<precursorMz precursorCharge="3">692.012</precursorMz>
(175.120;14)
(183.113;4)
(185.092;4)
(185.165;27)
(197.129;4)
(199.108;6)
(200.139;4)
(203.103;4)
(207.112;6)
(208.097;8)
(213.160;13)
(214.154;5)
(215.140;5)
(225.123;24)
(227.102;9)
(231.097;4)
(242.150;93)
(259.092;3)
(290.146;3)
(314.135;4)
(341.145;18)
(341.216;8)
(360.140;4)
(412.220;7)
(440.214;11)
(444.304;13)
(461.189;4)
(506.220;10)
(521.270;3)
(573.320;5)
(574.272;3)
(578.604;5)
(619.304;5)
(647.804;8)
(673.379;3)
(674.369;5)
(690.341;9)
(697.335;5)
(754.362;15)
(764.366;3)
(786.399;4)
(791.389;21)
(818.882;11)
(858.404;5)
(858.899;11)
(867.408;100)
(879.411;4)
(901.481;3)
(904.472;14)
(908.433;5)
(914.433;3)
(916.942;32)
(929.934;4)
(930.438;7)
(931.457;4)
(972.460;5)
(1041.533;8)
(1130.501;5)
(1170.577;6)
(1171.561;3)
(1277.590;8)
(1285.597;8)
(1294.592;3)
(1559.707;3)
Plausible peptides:
1) LQVPENVFSEEENDLRR - 0.99
Mods: none
Chemical formula: C88H140N26O32
Calculated monoisotopic mass: 2073.0127 Da
Intensity explained: 67%
Cleavages seen: 11 of 16
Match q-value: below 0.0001
From protein: PsbP C-terminal domain-containing protein (LOC100792664, I1JR41)
Species: Glycine max
Neutral mass: 2073.014 Da
Order not fixed by the main ion series: L1-Q2, S9-E10, N13-D14, L15-R16
Fragment matches: 867.408 is y14++ | 242.150 is b2 | 916.942 is y15++ | 225.123 is b2-NH3 | 341.145 is internal PEN | 754.362 is y12++ | 175.120 is y1 | 444.304 is y3 | 858.899 is y14-NH3++ | 440.214 is internal VPEN | 818.882 is y13++ | 227.102 is internal PE | 647.804 is y10++ | 1277.590 is y10-NH3 | 341.216 is b3 | 199.108 is internal PE-CO | 908.433 is y15-NH3++ | 1130.501 is y9-NH3 | 578.604 is y14+++ | 972.460 is y16-NH3++ | 697.335 is y11++ | 858.404 is y14-H2O++ | 214.154 is a2 | 197.129 is internal VP | 231.097 is internal EE-CO | 931.457 is y7 | 259.092 is internal EE | 673.379 is y5 | 914.433 is y7-NH3 | 1294.592 is y10 | 574.272 is y9++

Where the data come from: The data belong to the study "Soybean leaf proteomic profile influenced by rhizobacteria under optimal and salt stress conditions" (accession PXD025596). The biological source of the sample is Glycine max. Sample details: material: leaf; setting: growth chamber, vermiculite; time: 28 days after planting. Proteolytic enzyme: trypsin. Instrument for these spectra: Q Exactive HF.